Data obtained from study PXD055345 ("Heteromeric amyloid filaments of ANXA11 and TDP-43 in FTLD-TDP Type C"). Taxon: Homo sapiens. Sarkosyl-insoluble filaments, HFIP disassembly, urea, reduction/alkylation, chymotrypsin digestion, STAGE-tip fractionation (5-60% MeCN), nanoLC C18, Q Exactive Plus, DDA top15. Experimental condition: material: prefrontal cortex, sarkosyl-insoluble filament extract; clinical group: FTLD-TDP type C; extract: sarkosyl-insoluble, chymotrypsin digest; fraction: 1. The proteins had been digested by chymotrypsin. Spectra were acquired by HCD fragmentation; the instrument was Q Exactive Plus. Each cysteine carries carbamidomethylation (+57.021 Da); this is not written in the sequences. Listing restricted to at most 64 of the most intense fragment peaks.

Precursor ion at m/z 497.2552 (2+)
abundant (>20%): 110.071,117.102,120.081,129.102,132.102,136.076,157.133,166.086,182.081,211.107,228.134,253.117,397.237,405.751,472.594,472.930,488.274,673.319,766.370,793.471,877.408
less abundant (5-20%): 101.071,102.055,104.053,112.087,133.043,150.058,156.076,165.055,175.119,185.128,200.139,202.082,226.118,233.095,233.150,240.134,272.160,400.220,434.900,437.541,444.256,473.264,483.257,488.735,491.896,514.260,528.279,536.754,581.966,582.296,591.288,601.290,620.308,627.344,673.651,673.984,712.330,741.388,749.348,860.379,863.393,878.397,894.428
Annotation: y1 = 166.086 | y2 = 253.117 | y7 = 766.370 | y8 = 894.428 | b2 = 228.134 | b5 = 528.279 | b6 = 627.344 | b7 = 741.388 | y7-NH3 = 749.348 | y8-NH3 = 877.408 | b2-NH3 = 211.107 | a2 = 200.139 | precursor-NH3++ = 488.735 | internal DKGV = 400.220 | Q immonium = 101.071 | F immonium = 120.081
Top candidate: VQDKGVNSF [99%]
PTMs: none
Elemental formula: C43H68N12O15
Theoretical neutral mass: 992.4927 Da
Mass error: +3.2 ppm
Intensity explained: 29%
Bonds covered: 6 of 8
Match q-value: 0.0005
Measured neutral mass: 992.496 Da
Residues the ladder does not order: D3-G5